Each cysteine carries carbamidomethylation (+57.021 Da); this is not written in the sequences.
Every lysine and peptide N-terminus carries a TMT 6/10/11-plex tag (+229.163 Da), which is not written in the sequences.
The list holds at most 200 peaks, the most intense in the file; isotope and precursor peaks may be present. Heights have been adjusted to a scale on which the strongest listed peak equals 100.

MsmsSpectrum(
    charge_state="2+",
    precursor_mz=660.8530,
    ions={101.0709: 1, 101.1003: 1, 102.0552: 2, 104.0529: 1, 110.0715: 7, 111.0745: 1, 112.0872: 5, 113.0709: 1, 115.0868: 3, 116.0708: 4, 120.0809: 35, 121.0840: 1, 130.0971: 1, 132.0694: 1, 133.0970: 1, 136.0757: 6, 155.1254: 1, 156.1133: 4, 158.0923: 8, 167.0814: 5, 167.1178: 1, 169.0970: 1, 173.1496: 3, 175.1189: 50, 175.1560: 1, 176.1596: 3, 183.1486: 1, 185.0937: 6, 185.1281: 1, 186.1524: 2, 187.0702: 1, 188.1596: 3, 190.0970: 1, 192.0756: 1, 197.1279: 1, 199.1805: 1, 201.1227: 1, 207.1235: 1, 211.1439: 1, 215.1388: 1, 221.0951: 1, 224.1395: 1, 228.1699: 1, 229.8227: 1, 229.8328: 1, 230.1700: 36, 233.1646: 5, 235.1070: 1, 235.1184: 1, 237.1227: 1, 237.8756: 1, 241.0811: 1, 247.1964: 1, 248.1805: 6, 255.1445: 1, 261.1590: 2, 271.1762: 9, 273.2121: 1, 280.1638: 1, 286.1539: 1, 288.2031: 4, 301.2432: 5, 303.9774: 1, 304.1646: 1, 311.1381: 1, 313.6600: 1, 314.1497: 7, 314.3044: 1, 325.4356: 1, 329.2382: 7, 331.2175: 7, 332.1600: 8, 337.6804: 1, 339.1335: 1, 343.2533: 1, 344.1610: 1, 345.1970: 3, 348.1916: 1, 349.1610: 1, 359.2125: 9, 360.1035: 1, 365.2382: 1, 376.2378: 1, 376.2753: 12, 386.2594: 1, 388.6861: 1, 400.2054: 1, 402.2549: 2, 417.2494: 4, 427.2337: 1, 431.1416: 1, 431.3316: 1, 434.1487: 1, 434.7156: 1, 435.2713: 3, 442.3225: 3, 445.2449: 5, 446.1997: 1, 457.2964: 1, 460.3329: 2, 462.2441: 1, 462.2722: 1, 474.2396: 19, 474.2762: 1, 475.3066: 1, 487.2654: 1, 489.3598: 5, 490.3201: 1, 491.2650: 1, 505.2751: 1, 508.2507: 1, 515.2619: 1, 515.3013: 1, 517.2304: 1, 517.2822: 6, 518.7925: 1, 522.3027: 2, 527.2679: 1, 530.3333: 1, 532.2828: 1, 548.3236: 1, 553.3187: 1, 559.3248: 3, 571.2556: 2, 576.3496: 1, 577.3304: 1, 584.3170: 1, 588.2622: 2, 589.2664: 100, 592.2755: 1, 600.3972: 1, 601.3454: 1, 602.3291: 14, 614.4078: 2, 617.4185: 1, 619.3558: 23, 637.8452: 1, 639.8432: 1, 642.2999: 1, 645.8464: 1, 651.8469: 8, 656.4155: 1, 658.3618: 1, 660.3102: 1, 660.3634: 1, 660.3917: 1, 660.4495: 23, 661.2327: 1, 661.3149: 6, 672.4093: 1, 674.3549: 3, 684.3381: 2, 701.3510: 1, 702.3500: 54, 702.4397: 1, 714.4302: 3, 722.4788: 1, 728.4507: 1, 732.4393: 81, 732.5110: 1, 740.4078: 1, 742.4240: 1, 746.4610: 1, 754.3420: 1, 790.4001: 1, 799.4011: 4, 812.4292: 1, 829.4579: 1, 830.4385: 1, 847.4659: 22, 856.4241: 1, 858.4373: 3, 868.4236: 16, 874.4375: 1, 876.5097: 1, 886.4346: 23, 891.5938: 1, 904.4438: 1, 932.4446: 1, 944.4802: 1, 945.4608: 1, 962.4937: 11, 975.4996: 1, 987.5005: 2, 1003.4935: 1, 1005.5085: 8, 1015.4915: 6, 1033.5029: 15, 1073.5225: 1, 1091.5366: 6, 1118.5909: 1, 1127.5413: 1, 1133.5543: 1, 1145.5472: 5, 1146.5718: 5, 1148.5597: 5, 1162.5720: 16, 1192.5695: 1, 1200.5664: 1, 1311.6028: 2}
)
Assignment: EDDIPSFIR
P(correct): 0.99
Modified residues: only the fixed ones; Mass error: -0.7 ppm; Share of listed intensity explained: 71%; Bonds covered: 8 of 8; Order not shown by the fragments: none
Matched peaks: 175.12 is y1, 288.20 is y2, 435.27 is y3, 522.30 is y4, 619.36 is y5, 732.44 is y6, 847.47 is y7, 962.49 is y8, 359.21 is b1, 474.24 is b2, 589.27 is b3, 702.35 is b4, 799.40 is b5, 886.43 is b6, 1033.50 is b7, 158.09 is y1-NH3, 271.18 is y2-NH3, 505.28 is y4-NH3, 601.35 is y5-H2O, 602.33 is y5-NH3, 714.43 is y6-H2O, 829.46 is y7-H2O, 830.44 is y7-NH3, 944.48 is y8-H2O, 945.46 is y8-NH3, 571.26 is b3-H2O, 684.34 is b4-H2O, 868.42 is b6-H2O, 1015.49 is b7-H2O, 331.22 is a1, 674.35 is a4, 858.44 is a6, 1005.51 is a7, 651.85 is precursor-H2O^2+, 167.08 is int(PS-H2O), 183.15 is int(IP-CO), 185.09 is int(PS), 211.14 is int(IP), 233.16 is int(FI-CO), 235.11 is int(SF), 261.16 is int(FI), 314.15 is int(PSF-H2O), 332.16 is int(PSF), 348.19 is int(SFI), 445.24 is int(IPSF), 102.06 is Imm-E, 112.09 is Imm-R-NH3, 120.08 is Imm-F, 230.17 is cleaved tag, 121.08 is Imm-F isotope

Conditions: Sampled organism(s): Staphylococcus aureus. Recorded for this sample: tmt mix: ticagrelor doses and temperatures (2D thermal proteome profiling). The enzyme used for digestion was trypsin. Which instrument? Q Exactive.